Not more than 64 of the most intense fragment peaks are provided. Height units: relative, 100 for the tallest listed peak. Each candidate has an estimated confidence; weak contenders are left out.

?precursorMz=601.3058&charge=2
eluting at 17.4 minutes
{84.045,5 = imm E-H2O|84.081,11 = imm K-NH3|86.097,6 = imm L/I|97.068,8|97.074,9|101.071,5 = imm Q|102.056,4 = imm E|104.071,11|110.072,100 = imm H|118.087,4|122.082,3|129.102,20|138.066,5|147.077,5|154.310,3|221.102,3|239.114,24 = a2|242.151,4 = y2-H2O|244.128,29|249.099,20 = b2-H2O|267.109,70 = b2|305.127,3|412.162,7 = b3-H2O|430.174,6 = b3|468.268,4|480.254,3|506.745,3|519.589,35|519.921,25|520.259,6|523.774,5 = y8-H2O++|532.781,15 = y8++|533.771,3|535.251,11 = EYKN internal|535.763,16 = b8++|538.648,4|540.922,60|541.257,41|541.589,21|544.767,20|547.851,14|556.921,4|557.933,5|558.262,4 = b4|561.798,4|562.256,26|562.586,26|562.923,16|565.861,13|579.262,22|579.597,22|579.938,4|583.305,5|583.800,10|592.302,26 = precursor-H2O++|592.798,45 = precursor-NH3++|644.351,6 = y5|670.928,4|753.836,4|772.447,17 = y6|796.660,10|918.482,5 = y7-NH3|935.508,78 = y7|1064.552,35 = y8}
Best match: HEYKNRNQL
Probability: 0.99
Modified residues: none
Calculated mass: 1200.6000 Da
Precursor error: -2.4 ppm
Share of listed intensity explained: 50%
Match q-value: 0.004
Protein: Chromodomain-helicase-DNA-binding protein 8 (CHD8, Q9HCK8)
Protein positions: 803-811
Organism: Homo sapiens

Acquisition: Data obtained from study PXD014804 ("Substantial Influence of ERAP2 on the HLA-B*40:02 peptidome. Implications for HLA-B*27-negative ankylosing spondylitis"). The sample comes from Homo sapiens. HLA class I peptides immunopurified from 1x10^9 cells with W6/32 antibody, eluted with 1% TFA, 5 kDa filtered; Reprosil C18-Aqua capillary column, 180 min 7-40% acetonitrile gradient, Q Exactive Plus data-dependent MS/MS. Sample details: strain: HMy2.C1R transfected with HLA-B*40:02; material: B lymphoblastoid cells; extract: HLA class I-bound peptides (W6/32 immunoaffinity, acid elution). Measurement was carried out with no protease digestion. Method used for fragmentation: HCD.